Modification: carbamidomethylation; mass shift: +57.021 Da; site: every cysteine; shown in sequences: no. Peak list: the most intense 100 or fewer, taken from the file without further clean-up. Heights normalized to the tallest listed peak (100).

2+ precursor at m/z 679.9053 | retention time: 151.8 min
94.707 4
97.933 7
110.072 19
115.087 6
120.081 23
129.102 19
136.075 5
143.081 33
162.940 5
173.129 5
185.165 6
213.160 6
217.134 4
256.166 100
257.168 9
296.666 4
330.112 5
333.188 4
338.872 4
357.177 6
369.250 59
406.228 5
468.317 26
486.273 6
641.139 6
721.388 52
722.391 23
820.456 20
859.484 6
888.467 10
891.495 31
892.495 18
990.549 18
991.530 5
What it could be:
- (carb)-VLLVAVPAFATSK [90%]
Mods: carbamylation on the N-terminus
Formula: C64H107N15O17
Mass error: -0.7 ppm
Explained intensity: 78%
Bond coverage: 7 of 12
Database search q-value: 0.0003
Observed mass: 1357.796 Da
Order not fixed by the main ion series: P7-F9, A10-K13
Peak annotations:
256.166	b2
369.250	b3
721.388	y7
143.081	b1
891.495	y9
468.317	b4
120.081	imm. F
722.391	y7 iso1
820.456	y8
129.102	y1-H2O
892.495	y9 iso1
257.168	b2 iso1
185.165	internal LV-CO
213.160	internal LV
115.087	a1
406.228	y4

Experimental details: Species of origin: Nematostella vectensis. Protein cleavage by trypsin. Measured on Q Exactive (HCD).